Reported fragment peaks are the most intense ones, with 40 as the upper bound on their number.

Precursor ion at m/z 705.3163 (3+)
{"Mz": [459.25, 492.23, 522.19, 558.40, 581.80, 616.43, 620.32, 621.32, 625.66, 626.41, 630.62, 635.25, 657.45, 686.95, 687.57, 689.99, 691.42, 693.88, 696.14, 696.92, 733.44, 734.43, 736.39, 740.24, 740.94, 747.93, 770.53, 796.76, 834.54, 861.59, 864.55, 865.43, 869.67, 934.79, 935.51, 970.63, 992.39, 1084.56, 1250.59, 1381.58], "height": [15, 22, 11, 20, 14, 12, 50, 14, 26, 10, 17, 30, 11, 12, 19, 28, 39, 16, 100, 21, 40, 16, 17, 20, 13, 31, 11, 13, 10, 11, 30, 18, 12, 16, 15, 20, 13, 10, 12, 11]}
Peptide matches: {"MNFELTEEQQMIQDMAR": 0.99}
PTMs: none
Mass error: -0.4 ppm
Neutral mass: 2112.927 Da
Order not shown by the fragments: M1-F3, E7-Q10, M15-A16
Fragment ions: y5 (620.32), y6 (733.44), b11++ (691.42), b12++ (747.93), b5 (635.25), y7 (864.55), y11++ (689.99), y10++ or b10++ (625.66), y4 (492.23), y12++ (740.24), b16++ (970.63), b6 (736.39), y15++ or b15++ (934.79), y6 isotope (734.43), y5 isotope (621.32), y8 or y16++ (992.39), y10-H2O++ (616.43), b10 (1250.59), b14++ (869.67), b11 (1381.58), b4 (522.19), y14++ (861.59)

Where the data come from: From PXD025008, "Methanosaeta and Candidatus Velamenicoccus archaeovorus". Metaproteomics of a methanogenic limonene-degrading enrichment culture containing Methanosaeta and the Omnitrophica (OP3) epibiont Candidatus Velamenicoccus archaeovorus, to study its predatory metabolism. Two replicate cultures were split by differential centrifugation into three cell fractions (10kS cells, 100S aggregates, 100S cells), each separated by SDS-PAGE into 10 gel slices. Sample conditions: run type: fraction series; organism: Methanosaeta and Candidatus Velamenicoccus archaeovorus (enrichment culture); material: cells; medium: methanogenic medium with limonene as carbon source; fraction: gel slice 10. Protease: trypsin. Instrument: LTQ Orbitrap Velos (fragmentation by CID). Fragment masses are of low resolution, good to about 0.5 m/z.